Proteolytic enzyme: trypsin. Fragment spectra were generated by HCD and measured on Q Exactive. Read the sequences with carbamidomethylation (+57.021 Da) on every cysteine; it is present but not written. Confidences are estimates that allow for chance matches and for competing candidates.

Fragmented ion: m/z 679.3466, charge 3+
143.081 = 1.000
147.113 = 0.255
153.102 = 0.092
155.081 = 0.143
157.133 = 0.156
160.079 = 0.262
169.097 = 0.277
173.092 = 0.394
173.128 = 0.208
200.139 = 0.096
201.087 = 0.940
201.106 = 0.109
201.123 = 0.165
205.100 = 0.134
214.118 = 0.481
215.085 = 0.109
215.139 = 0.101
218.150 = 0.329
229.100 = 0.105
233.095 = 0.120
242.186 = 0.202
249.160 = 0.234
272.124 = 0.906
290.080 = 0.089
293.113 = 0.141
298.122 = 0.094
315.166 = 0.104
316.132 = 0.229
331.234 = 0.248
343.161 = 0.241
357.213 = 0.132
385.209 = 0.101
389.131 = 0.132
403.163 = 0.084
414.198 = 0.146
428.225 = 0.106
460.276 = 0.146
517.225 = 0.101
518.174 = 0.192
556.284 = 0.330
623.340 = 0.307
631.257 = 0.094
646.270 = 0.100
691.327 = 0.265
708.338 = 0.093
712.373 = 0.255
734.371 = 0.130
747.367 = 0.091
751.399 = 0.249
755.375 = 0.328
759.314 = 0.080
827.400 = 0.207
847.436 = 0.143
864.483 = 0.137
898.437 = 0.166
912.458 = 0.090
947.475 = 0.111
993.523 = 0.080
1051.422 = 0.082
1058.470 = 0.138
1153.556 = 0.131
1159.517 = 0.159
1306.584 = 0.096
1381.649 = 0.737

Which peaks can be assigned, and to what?
- 147.113: y1
- 218.150: y2
- 331.234: y3
- 460.276: y4
- 623.340: y5
- 751.399: y6
- 864.483: y7
- 993.523: y8
- 1153.556: y9
- 1381.649: y11
- 691.327: y11++
- 755.375: y12++
- 847.436: y14++
- 947.475: y16++
- 143.081: b2
- 214.118: b3
- 343.161: b4
- 414.198: b5
- 200.139: y2-H2O
- 201.123: y2-NH3
- 734.371: y6-NH3
- 315.166: a4
- 173.092: internal AE-CO
- 201.087: internal AE
- 201.106: internal PM-CO
- 229.100: internal PM
- 242.186: internal IK
- 272.124: internal AAE
- 290.080: internal CE
- 293.113: internal YE
- 385.209: internal AEAI
- 389.131: internal PMC
- 403.163: internal CEL
- 517.225: internal KPMC
- 518.174: internal PMCE
- 631.257: internal PMCEL
- 759.314: internal PMCELQ

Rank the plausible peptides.
AAAEAIKPMCELQYELAK - secure, 99%

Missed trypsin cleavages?
Missed sites: 0.

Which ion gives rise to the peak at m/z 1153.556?
The m/z 1153.556 peak is y9, meaning the last 9 residues (CELQYELAK), charge 1+.